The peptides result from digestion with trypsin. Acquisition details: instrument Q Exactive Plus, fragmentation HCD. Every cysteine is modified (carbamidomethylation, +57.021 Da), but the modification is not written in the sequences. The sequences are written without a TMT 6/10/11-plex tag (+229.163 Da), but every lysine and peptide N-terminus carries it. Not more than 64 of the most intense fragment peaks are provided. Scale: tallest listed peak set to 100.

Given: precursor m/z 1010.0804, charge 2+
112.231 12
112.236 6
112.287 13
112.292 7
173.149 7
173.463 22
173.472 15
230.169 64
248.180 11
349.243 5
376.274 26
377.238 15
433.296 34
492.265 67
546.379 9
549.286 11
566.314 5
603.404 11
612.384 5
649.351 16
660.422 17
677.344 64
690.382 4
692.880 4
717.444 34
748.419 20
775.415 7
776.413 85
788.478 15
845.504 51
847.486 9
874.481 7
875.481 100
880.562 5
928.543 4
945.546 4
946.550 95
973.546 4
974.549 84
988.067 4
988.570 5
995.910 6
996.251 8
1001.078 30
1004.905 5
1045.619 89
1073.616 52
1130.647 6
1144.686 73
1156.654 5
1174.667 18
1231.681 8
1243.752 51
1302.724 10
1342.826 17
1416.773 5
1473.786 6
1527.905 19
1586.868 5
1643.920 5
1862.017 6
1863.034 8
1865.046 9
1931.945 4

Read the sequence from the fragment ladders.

Precursor m/z = 1010.0804, charge = 2+, neutral mass = 2018.146 Da.

y series from the C-terminal end, starting value H2O + H+ (19.018):
y1 376.274: +357.256 = K(+229.16)
y2 433.296: +57.022 = G
y3 546.379: +113.083 = L/I
y4 603.404: +57.025 = G
y5 660.422: +57.018 = G
y6 717.444: +57.022 = G
y7 788.478: +71.034 = A
y8 845.504: +57.026 = G
y9 946.550: +101.046 = T
y10 1045.619: +99.069 = V
y11 1144.686: +99.067 = V
y12 1243.752: +99.066 = V
y13 1342.826: +99.074 = V
y15 1527.905: +185.079 = possibly A + N, or G + Q
The whole peptide (MH+) lies 491.25 above the last y ion, matching possibly D + F, or M + M, after taking off the terminal +229.16

With a proton (1.007) as the starting point, the b ladder from the N-terminus reads:
b1 377.238: +376.231 = F with the terminal +229.16
b2 492.265: +115.027 = D
b3 549.286: +57.021 = G
b4 677.344: +128.058 = Q
b5 776.413: +99.069 = V
b6 875.481: +99.068 = V
b7 974.549: +99.068 = V
b8 1073.616: +99.067 = V
b9 1174.667: +101.051 = T
b10 1231.681: +57.014 = G
b11 1302.724: +71.043 = A
b ion 1416.773: +114.049 = maybe N, or G + G
b ion 1473.786: +57.013 = G
b ion 1586.868: +113.082 = L/I
Beyond the last b ion, up to the whole peptide (MH+, less water): 414.27 = possibly G + K(+229.16)

Record: peptide FDGQVVVVTGAGGGLGK, matched; mass 2018.157 Da, calculated. The mass differences alone cannot distinguish L from I.

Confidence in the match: very strong, 99%
Peak assignments:
  875.481 b6
  946.550 y9
  1045.619 y10
  776.413 b5
  974.549 b7
  1144.686 y11
  492.265 b2
  230.169 tag ion
  677.344 b4
  1073.616 b8
  845.504 y8
  1243.752 y12
  433.296 y2
  717.444 y6
  1001.078 parent-H2O^2+
  376.274 y1
  748.419 a5
  1527.905 y15
  1174.667 b9
  660.422 y5
  1342.826 y13
  649.351 a4
  377.238 b1
  788.478 y7
  549.286 b3
  603.404 y4
  1302.724 b11
  546.379 y3
  847.486 a6
  1231.681 b10
  1473.786 b14
  1416.773 b13
  349.243 a1
  1586.868 b15
  1156.654 b9-H2O
  928.543 y9-H2O